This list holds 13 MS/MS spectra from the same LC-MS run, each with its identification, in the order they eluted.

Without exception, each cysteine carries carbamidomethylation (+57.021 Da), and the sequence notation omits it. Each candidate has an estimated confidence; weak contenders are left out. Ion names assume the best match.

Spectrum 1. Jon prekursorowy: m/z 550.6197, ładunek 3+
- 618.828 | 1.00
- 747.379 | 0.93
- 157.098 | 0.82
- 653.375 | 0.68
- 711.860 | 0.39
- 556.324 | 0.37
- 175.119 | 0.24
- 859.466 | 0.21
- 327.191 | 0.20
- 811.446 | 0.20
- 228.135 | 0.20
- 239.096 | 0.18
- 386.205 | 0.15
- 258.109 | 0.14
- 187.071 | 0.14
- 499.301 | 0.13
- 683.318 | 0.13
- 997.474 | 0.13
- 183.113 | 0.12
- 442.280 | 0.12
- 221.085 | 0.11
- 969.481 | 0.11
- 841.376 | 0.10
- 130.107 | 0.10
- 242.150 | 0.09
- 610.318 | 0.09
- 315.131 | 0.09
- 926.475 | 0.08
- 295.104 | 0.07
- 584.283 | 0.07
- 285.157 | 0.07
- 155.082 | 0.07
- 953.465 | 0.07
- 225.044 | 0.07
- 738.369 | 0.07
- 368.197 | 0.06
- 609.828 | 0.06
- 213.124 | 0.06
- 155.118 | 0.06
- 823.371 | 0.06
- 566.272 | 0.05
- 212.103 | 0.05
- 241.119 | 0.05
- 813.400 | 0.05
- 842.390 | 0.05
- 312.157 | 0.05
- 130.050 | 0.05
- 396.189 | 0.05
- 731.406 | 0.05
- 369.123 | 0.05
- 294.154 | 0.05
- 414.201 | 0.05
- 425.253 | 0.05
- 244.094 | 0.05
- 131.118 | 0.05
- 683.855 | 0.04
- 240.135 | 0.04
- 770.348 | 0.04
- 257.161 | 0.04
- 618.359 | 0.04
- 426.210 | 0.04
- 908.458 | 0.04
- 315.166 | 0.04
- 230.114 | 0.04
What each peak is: int PG = 155.082, b2 = 157.098, y1 = 175.119, int GE = 187.071, int PGG = 212.103, b3 = 228.135, a4 = 257.161, int AGE = 258.109, b4 = 285.157, y7++ = 327.191, a5 = 386.205, b5-H2O = 396.189, b5 = 414.201, y4-NH3 = 425.253, int PGRD = 426.210, y4 = 442.280, y5 = 499.301, y6 = 556.324, int PGRDGT = 584.283, y13-H2O++ = 609.828, y13-NH3++ = 610.318, y13++ = 618.828, y7 = 653.375, y15++ = 711.860, b17++ = 738.369, y16++ = 747.379, y9 = 811.446, y10-H2O = 908.458, y10 = 926.475, a11 = 969.481, b11 = 997.474
Candidate: GVAGEPGRDGTPGGPGIR (99%)
Modified residues: none | Molecular formula: C68H112N24O24 | Intensity explained: 74% | From protein: Collagen alpha-1(III) chain (Col3a1, P08121)

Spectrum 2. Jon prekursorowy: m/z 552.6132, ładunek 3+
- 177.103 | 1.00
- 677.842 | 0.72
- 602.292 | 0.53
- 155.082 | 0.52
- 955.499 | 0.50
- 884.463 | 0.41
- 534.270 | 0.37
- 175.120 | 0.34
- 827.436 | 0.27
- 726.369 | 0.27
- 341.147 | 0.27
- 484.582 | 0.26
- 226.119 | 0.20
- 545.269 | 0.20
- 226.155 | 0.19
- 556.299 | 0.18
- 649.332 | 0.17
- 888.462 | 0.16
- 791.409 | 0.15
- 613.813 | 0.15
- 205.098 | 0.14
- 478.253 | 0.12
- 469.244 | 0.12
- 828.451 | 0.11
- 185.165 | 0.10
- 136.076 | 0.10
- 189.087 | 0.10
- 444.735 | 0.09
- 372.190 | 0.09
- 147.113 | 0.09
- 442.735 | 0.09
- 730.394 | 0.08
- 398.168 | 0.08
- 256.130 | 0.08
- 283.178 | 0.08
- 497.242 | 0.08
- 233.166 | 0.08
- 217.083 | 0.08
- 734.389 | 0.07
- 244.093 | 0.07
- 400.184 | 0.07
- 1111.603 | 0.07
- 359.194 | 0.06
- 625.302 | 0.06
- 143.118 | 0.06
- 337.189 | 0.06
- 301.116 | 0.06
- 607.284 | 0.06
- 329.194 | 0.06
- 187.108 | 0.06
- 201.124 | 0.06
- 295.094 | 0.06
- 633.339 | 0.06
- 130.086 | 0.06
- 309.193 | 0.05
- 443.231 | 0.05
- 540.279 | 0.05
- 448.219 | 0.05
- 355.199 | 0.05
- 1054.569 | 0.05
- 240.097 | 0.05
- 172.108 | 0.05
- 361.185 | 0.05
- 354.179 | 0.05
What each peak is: int PG = 155.082, y1 = 175.120, a2 = 177.103, b2 = 205.098, int PGA = 226.119, int PK = 226.155, int GAD = 244.093, int GPK = 283.178, int GADG = 301.116, int PGAD = 341.147, y3 = 361.185, int PGADG = 398.168, y9++ = 442.735, y4 = 448.219, y10-H2O++ = 469.244, y10++ = 478.253, y16+++ = 484.582, y5 = 545.269, y12++ = 556.299, y6 = 602.292, y13++ = 613.813, y14++ = 649.332, y15++ = 677.842, y16++ = 726.369, y7 = 730.394, y8 = 827.436, y9 = 884.463, y10 = 955.499, y11 = 1054.569
Candidate: GFPGADGVAGPKGPSGER (99%)
Modified residues: none | Molecular formula: C71H110N22O24 | Intensity explained: 71% | From protein: Collagen alpha-1(I) chain (Col1a1, P11087)

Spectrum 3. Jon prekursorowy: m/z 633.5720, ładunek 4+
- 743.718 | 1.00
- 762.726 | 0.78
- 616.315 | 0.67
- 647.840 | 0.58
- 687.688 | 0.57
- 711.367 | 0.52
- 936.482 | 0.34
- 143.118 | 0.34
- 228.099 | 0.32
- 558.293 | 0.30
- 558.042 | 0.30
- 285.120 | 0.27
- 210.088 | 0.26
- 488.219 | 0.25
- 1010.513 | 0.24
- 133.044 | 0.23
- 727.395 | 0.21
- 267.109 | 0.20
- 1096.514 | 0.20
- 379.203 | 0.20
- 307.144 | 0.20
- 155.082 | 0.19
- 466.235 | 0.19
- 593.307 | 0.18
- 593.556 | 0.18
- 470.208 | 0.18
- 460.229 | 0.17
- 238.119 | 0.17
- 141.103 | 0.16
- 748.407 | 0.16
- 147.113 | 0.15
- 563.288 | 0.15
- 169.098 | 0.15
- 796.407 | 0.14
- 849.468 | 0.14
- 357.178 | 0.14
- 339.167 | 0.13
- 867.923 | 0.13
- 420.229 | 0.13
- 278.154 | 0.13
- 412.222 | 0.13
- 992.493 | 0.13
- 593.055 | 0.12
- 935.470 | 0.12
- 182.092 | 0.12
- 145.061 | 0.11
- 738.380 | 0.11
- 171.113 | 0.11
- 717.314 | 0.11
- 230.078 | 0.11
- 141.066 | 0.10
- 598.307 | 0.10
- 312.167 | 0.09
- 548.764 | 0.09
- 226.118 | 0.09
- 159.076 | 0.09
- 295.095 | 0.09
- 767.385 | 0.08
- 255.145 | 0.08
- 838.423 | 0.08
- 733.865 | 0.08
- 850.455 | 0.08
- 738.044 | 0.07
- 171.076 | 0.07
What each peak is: int TG-H2O = 141.066, int PA-CO = 141.103, b2 = 145.061, int GP = 155.082, int TG = 159.076, int PA = 169.098, int GPA = 226.118, b3-H2O = 228.099, y2-NH3 = 255.145, b4-H2O = 285.120, y3-NH3 = 312.167, y13++ = 647.840, y21+++ = 687.688, y22+++ = 711.367, y7 = 727.395, y15++ = 733.865, y23+++ = 743.718, y24+++ = 762.726, y25+++ = 796.407, b19++ = 838.423, y18++ = 867.923, y10-H2O = 992.493, y10 = 1010.513
Candidate: GSTGPAGIRGPNGDAGRPGEPGLMGPR (90%)
Modified residues: none | Molecular formula: C104H171N37O35S | Intensity explained: 46% | From protein: Collagen alpha-2(I) chain (Col1a2, Q01149)
Apparently also in the isolation window: GICSTTNILCK, charge 2, m/z 633.82; its peaks: y1 = 147.113, b2 = 171.113, y2 = 307.144, y3 = 420.229, y6 = 748.407, y8 = 936.482, y9 = 1096.514

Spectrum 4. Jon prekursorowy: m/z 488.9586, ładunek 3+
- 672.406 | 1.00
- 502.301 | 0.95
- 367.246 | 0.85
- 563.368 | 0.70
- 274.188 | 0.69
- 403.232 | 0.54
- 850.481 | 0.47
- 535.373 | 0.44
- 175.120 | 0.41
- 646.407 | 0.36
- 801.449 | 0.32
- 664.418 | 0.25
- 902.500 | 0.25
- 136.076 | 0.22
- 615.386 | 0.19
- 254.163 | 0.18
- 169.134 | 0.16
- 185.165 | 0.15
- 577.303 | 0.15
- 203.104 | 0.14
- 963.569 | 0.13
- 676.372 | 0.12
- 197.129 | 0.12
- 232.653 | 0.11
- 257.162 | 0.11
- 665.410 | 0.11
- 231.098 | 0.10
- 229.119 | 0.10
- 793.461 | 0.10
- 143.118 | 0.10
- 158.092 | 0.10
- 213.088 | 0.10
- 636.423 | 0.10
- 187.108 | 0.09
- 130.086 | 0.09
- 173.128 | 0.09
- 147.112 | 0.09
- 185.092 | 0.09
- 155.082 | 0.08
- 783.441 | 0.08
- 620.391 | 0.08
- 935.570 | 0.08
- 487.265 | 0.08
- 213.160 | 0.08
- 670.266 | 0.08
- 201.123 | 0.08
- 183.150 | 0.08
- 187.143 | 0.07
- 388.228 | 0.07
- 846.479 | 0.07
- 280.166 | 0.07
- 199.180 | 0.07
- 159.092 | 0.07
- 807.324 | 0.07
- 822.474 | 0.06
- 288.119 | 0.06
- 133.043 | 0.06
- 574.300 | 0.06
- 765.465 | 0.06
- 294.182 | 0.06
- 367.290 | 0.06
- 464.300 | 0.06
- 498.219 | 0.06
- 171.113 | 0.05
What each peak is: int GL-CO = 143.118, y1-NH3 = 158.092, int PV-CO = 169.134, int GL = 171.113, int VT-CO = 173.128, y1 = 175.120, int LV-CO = 185.165, int PV = 197.129, int VT = 201.123, int TE-CO = 203.104, int TE-H2O = 213.088, int LV = 213.160, int VE = 229.119, int TE = 231.098, b4++ = 232.653, b2 = 254.163, y2-NH3 = 257.162, y2 = 274.188, int TEG = 288.119, b3 = 367.246, b7-H2O++ = 388.228, y3 = 403.232, b4 = 464.300, y4 = 502.301, a5 = 535.373, b5 = 563.368, y5 = 615.386, a6 = 636.423, b6-H2O = 646.407, b6 = 664.418, y6 = 672.406, a7 = 765.465, y7-H2O = 783.441, b7 = 793.461, y7 = 801.449, b8 = 850.481, y8 = 902.500, a9 = 935.570, b9 = 963.569
Candidate: RPLPVTEGLVEVR (99%)
Modified residues: none | Molecular formula: C65H113N19O19 | Intensity explained: 82% | From protein: Lysyl oxidase homolog 3 (Loxl3, Q9Z175)

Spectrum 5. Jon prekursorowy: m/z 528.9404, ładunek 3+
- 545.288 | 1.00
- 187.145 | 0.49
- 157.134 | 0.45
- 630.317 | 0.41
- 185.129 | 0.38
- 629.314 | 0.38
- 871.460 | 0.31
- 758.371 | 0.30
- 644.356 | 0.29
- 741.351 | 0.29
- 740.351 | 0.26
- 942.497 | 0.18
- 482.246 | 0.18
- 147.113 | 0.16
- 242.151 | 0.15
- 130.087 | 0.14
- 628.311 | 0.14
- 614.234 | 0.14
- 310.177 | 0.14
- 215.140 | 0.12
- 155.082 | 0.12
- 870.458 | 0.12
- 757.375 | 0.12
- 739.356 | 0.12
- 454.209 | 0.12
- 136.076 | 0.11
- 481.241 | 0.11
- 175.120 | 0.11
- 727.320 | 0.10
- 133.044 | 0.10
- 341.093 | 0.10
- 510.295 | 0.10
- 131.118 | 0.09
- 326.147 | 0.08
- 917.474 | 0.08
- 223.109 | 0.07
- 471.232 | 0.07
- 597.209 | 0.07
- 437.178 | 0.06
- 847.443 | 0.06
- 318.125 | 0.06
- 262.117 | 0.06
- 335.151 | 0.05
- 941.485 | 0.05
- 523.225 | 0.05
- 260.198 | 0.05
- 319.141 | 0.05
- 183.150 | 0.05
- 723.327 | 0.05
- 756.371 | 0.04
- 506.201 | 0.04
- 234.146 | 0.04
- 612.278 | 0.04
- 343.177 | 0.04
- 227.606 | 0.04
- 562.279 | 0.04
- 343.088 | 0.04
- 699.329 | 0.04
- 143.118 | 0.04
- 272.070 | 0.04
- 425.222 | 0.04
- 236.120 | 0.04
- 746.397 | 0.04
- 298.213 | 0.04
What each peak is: C(cam) immonium = 133.044, y1 = 175.120, a2 = 187.145, b2 = 215.140, y2-NH3 = 318.125, int PGGN = 326.147, y2 = 335.151, int PGGNQ = 454.209, y4 = 545.288, int PGGNQC = 614.234, y5 = 644.356, y7 = 917.474
Candidate: TLPGGNQCIVPICR (90%)
Modified residues: only the fixed ones | Molecular formula: C66H113N21O20S2 | Intensity explained: 30%

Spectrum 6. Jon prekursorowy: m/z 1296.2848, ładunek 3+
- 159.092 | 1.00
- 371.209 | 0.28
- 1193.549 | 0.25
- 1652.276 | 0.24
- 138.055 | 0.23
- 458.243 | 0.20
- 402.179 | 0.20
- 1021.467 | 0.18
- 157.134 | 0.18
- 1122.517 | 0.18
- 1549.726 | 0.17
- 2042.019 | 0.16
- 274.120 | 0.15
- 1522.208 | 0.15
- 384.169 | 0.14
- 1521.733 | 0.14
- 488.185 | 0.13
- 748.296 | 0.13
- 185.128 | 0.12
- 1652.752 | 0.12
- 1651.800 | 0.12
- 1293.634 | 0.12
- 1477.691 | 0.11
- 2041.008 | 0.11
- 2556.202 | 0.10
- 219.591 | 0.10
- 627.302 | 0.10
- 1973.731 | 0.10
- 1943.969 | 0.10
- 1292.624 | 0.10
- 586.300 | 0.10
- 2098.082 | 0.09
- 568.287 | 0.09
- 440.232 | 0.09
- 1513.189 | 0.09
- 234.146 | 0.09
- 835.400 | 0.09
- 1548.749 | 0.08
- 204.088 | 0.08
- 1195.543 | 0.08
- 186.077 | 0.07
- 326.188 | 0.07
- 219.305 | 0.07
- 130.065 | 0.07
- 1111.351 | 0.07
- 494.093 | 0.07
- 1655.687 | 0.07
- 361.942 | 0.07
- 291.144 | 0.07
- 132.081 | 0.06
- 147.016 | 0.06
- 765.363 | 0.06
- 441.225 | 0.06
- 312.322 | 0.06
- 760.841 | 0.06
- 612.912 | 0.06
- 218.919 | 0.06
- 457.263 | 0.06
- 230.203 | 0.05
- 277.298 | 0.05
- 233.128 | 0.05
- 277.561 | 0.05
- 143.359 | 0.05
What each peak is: a2 = 157.134, W immonium = 159.092, b2 = 185.128, y2 = 234.146, int WS = 274.120, b3 = 371.209, int WSQ-H2O = 384.169, int WSQ = 402.179, b4-H2O = 440.232, b4 = 458.243, int PTCE = 488.185, b5-H2O = 568.287, b5 = 586.300, y5 = 627.302, int PYPTCE = 748.296, y7 = 835.400, y9 = 1021.467, y10 = 1122.517, y11 = 1193.549, y12 = 1292.624, y12 iso1 = 1293.634, y14 = 1477.691, y15 = 1548.749
Candidate: AIWSQPYPTCEPLSCGPPPTVANAVATGEAHTYESK (90%)
Modified residues: only the fixed ones | Molecular formula: C171H256N44O56S2 | Intensity explained: 53% | From protein: Sushi, von Willebrand factor type A, EGF and pentraxin domain-containing protein 1 (Svep1, A2AVA0)

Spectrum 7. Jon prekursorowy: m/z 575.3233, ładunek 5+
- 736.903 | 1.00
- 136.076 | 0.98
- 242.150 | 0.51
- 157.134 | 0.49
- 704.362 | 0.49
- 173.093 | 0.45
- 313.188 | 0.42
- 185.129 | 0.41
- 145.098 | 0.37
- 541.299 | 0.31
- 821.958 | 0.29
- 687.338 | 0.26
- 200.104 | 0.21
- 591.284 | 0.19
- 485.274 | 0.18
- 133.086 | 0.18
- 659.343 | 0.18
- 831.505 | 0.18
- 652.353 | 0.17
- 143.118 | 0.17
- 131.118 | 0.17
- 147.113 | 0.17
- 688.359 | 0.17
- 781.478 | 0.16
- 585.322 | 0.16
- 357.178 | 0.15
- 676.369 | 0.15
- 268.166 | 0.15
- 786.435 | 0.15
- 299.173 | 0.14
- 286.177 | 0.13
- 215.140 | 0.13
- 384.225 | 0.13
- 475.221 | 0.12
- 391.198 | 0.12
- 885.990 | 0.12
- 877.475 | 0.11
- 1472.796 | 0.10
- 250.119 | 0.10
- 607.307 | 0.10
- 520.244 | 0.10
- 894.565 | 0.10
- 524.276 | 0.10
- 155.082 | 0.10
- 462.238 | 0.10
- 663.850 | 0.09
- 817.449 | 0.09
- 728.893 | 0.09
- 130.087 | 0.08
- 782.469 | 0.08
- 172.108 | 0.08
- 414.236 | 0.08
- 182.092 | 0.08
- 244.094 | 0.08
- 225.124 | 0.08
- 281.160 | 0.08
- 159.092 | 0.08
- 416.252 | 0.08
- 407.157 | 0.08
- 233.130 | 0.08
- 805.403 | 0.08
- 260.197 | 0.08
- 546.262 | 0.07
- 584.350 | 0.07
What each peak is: y1-NH3 = 130.087, Y immonium = 136.076, int TA-CO = 145.098, y1 = 147.113, int TA-H2O = 155.082, a2 = 157.134, int QA-CO = 172.108, int TA = 173.093, b2 = 185.129, int QA = 200.104, int IT = 215.140, int LQ = 242.150, int EN = 244.094, y2 = 260.197, int AVP = 268.166, int ITA = 286.177, int QAV = 299.173, int ALQ = 313.188, int LEN = 357.178, int ALQA = 384.225, int NYI = 391.198, int ENY = 407.157, int TALQ = 414.236, int LENY = 520.244, b5-NH3 = 524.276, b5 = 541.299, y5 = 652.353, a6 = 676.369, b6-NH3 = 687.338, b6 = 704.362, y12++ = 736.903, y13++ = 786.435, b7 = 817.449, y14++ = 821.958, y15-NH3++ = 877.475, y15++ = 885.990, y12 = 1472.796
Candidate: LALENYITALQAVPPRPHHVFNMLK (90%)
Modified residues: none | Molecular formula: C133H210N36O33S | Intensity explained: 74% | From protein: Amyloid-beta precursor protein (App, P12023)

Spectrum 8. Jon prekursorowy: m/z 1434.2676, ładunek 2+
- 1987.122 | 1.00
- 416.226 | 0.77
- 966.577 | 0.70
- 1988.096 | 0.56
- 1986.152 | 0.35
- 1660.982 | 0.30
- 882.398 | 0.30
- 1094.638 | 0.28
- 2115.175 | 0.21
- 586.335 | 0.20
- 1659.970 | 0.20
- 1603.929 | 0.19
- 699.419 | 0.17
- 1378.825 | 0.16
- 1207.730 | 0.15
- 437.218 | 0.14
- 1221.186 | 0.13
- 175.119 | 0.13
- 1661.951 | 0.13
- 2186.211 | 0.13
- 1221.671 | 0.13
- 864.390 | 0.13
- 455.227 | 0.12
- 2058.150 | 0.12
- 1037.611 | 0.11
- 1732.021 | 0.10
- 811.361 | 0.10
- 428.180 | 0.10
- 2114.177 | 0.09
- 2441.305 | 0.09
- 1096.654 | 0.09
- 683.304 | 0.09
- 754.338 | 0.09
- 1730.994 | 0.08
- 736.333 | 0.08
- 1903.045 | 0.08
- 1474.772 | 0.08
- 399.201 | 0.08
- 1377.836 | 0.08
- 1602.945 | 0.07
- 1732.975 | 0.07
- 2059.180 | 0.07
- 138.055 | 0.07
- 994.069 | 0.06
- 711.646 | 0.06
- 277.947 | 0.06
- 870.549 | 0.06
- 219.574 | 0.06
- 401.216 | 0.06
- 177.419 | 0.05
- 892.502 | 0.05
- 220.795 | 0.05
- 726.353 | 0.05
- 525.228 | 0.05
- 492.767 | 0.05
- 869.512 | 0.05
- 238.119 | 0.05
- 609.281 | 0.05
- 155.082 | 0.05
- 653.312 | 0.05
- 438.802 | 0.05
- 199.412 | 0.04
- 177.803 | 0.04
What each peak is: b2 = 155.082, y1 = 175.119, y4-NH3 = 399.201, y4 = 416.226, b5 = 428.180, int PGTAGA = 455.227, b6 = 525.228, y6 = 586.335, b8 = 683.304, y7 = 699.419, b9-H2O = 736.333, b9 = 754.338, b10 = 811.361, b11-H2O = 864.390, y9 = 869.512, b11 = 882.398, y10 = 966.577, y11 = 1037.611, y12 = 1094.638, y13 = 1207.730, y15 = 1377.836, y17 = 1602.945, y18 = 1659.970, y18 iso1 = 1660.982, y19 = 1730.994, y22 = 1986.152, y24 = 2114.177, y24 iso1 = 2115.175
Candidate: GPSGEPGTAGAPGTAGPQGLLGAPGILGLPGSR (99%)
Modified residues: none | Molecular formula: C124H203N37O41 | Intensity explained: 55% | From protein: Collagen alpha-2(I) chain (Col1a2, Q01149)

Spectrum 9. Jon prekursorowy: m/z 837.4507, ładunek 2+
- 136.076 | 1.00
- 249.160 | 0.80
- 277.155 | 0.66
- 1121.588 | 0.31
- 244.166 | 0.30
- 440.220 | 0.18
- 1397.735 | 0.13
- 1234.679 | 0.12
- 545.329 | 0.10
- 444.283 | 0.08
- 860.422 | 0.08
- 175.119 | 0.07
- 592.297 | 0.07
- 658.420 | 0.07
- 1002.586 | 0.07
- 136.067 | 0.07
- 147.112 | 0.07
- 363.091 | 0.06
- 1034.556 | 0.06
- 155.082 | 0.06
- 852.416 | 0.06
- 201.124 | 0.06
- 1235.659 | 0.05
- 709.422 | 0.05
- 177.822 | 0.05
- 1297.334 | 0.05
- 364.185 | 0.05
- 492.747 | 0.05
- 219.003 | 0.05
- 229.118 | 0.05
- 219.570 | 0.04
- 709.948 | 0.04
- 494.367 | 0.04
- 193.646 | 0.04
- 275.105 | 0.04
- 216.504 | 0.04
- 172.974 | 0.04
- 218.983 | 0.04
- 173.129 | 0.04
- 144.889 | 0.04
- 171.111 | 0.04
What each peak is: Y immonium = 136.076, y1 = 147.112, int LS-CO = 173.129, int LS = 201.124, y2 = 244.166, a2 = 249.160, b2 = 277.155, b3 = 440.220, y4 = 444.283, y5 = 545.329, y6 = 658.420, y9 = 1034.556, y10 = 1121.588, y11 = 1234.679, y12 = 1397.735
Candidate: YLYLSDNFLTSLPK (99%)
Modified residues: none | Molecular formula: C80H120N16O23 | Intensity explained: 75% | From protein: Immunoglobulin superfamily member 10 (Igsf10, Q3V1M1)

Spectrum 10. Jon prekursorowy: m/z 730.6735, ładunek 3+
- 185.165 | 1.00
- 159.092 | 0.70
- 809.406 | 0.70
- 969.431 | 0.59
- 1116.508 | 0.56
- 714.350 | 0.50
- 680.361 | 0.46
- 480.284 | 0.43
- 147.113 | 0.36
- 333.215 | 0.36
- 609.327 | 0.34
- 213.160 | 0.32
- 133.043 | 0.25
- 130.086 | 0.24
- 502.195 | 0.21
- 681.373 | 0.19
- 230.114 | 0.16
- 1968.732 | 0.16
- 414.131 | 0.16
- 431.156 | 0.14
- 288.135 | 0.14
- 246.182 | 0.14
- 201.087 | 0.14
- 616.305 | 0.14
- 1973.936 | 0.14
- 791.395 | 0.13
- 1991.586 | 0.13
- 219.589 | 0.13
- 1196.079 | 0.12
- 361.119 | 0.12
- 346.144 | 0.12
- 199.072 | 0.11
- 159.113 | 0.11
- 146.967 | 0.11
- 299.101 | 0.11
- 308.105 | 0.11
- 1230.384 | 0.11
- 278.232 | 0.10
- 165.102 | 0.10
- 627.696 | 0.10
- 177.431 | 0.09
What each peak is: y1-NH3 = 130.086, C(cam) immonium = 133.043, y1 = 147.113, W immonium = 159.092, a2 = 185.165, int EA = 201.087, b2 = 213.160, int TQ = 230.114, y2 = 246.182, int FC = 308.105, y3 = 333.215, int CEA = 361.119, int WED = 431.156, y4 = 480.284, int WEDA = 502.195, y5 = 609.327, y6 = 680.361, b6 = 714.350, y7-H2O = 791.395, y7 = 809.406, y8 = 969.431, y9 = 1116.508
Candidate: LVWEDAMTQFCEAEFSVK (99%)
Modified residues: only the fixed ones | Molecular formula: C98H144N22O31S2 | Intensity explained: 77%

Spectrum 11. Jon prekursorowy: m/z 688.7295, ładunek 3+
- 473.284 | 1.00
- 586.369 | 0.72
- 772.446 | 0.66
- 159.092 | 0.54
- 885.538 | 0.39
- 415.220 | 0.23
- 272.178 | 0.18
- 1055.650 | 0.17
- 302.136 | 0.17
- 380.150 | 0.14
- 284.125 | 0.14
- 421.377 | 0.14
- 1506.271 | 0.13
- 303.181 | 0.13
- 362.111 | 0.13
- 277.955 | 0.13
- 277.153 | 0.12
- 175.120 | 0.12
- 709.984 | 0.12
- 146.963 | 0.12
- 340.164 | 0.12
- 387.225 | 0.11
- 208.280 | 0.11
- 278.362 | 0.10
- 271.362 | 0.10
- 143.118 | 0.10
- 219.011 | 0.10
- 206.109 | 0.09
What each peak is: W immonium = 159.092, y1 = 175.120, b3-H2O = 284.125, b3 = 302.136, y2 = 303.181, int GPAN = 340.164, a4 = 387.225, b4 = 415.220, y4 = 473.284, y5 = 586.369, y6 = 772.446, y7 = 885.538, y9 = 1055.650
Candidate: VDSLVGVGPANGLLWIGLQR (90%)
Modified residues: none | Molecular formula: C94H154N26O26 | Intensity explained: 71% | From protein: Endosialin (Cd248, Q91V98)

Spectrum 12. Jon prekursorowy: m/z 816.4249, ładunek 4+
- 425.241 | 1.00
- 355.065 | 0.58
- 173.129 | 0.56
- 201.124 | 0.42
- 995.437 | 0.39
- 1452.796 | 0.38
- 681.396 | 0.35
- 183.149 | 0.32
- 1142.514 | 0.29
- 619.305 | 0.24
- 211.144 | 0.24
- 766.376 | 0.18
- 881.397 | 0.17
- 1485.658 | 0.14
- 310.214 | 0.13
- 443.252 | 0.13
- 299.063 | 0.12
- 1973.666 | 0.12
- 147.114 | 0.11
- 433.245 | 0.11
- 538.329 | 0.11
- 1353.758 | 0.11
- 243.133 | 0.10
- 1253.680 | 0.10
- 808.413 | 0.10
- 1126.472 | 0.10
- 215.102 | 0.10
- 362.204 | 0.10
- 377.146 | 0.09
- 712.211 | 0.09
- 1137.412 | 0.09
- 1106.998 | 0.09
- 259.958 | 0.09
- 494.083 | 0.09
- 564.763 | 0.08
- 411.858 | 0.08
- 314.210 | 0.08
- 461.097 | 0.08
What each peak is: y1 = 147.114, a2 = 173.129, int PI-CO = 183.149, b2 = 201.124, int PI = 211.144, int VD = 215.102, int LE = 243.133, int VPI = 310.214, b3 = 314.210, y3 = 362.204, int FND = 377.146, b4-H2O = 425.241, y4 = 433.245, b4 = 443.252, b5-H2O = 538.329, y6 = 619.305, int PKVEQV = 681.396, y7 = 766.376, y8 = 881.397, y9 = 995.437, y10 = 1142.514, b13 = 1452.796
Candidate: TVLEIDTPKVEQVPIVDIMFNDFGEASQK (90%)
Modified residues: none | Molecular formula: C146H232N34O48S | Intensity explained: 73% | From protein: Collagen alpha-1(V) chain (Col5a1, O88207)

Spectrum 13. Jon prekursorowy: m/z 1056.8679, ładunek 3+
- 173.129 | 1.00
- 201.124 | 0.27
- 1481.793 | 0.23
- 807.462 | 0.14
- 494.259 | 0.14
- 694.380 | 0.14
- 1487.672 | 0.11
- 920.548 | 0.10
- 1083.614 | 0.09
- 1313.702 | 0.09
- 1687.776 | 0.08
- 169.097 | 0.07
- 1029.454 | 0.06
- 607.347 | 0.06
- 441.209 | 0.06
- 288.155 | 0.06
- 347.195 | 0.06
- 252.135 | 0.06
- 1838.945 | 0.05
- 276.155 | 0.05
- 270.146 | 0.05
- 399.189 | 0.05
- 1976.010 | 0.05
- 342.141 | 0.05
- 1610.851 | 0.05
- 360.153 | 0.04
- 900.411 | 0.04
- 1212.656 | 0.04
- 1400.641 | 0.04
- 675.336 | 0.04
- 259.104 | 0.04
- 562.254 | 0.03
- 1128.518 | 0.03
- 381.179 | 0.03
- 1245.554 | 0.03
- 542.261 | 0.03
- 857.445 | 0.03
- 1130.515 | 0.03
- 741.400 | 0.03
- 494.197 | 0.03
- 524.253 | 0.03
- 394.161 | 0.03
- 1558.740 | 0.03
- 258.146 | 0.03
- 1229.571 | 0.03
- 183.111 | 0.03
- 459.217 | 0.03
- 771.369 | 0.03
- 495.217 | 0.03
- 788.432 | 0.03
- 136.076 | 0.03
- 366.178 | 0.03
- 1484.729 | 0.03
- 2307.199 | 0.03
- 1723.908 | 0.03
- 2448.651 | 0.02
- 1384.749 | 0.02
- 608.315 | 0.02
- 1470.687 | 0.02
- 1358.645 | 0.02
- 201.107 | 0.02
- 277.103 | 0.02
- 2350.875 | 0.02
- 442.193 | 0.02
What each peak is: Y immonium = 136.076, int PA = 169.097, a2 = 173.129, b2-H2O = 183.111, b2 = 201.124, y2-H2O = 258.146, int SGN = 259.104, b3-H2O = 270.146, y2 = 276.155, b3 = 288.155, y3 = 347.195, int SGNT = 360.153, int LHD = 366.178, int TEY = 394.161, int EPAT = 399.189, b5-H2O = 441.209, b5-NH3 = 442.193, b5 = 459.217, y4 = 494.259, int ELHD = 495.217, b6-H2O = 542.261, int PATEY = 562.254, y5 = 607.347, int PATEYI = 675.336, y6 = 694.380, y13++ = 741.400, b14-NH3++ = 771.369, y7 = 807.462, y8 = 920.548, y9 = 1083.614, y10 = 1212.656, y11 = 1313.702, y12 = 1384.749, y13 = 1481.793, y26++ = 1484.729, b14 = 1558.740, y14 = 1610.851, b15 = 1687.776, y15 = 1723.908, y16 = 1838.945, y17 = 1976.010
Candidate: TVSGNTVEYELHDLEPATEYILSIFAEK (99%)
Modified residues: none | Molecular formula: C143H218N32O49 | Intensity explained: 81% | From protein: Tenascin (Tnc, Q80YX1)

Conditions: In terms of species, the sample is from Mus musculus. The study tests how loss of POGLUT2/3-mediated O-glucosylation affects fibrillins and other extracellular matrix proteins in mice. Primary fibroblasts from Poglut2/3 double knockout and wild-type mice were cultured, and conditioned medium and deposited extracellular matrix were analysed by glycoproteomics and label-free proteomics. Protease for the digest: trypsin. The spectra come from Q Exactive, and fragmentation was by HCD.